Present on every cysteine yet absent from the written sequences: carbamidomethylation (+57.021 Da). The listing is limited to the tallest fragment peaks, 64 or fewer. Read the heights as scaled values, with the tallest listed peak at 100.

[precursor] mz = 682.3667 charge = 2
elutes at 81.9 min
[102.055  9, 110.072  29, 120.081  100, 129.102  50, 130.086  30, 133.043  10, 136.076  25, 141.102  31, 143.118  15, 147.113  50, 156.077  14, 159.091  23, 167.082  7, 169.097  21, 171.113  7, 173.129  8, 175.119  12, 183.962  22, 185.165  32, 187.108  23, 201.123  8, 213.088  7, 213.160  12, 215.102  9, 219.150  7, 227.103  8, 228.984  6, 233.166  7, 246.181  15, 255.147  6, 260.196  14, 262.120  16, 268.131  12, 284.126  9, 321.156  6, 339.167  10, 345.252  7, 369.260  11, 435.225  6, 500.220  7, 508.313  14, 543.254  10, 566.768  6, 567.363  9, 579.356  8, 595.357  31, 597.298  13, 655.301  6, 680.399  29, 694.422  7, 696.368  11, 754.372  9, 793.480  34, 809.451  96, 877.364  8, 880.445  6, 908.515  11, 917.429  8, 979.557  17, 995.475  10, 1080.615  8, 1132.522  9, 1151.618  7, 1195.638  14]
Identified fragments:
- 147.113: y1
- 246.181: y2
- 345.252: y3
- 508.313: y4
- 579.356: y5
- 680.399: y6
- 793.480: y7
- 979.557: y8
- 1080.615: y9
- 1195.638: y10
- 169.097: b2
- 284.126: b3
- 129.102: y1-H2O
- 130.086: y1-NH3
- 141.102: a2
- 435.225: int. TAYV
- 136.076: imm Y
- 159.091: imm W
Proposed sequence: APS(fo)TWLTAYVVK 90%
Precursor error: +0.4 ppm
Intensity explained: 36%
Backbone bonds with an ion: 10 of 11
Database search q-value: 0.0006
Source protein: Complement C3 (C3, P01024)
Position in protein: 1073-1084
Taxon: Homo sapiens
Precursor neutral mass: 1362.719 Da
Order not shown by the fragments: A1-P2

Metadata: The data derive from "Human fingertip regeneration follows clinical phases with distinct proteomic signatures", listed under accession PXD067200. Sample origin: Homo sapiens. Enzyme: trypsin. Acquisition was done on Q Exactive HF.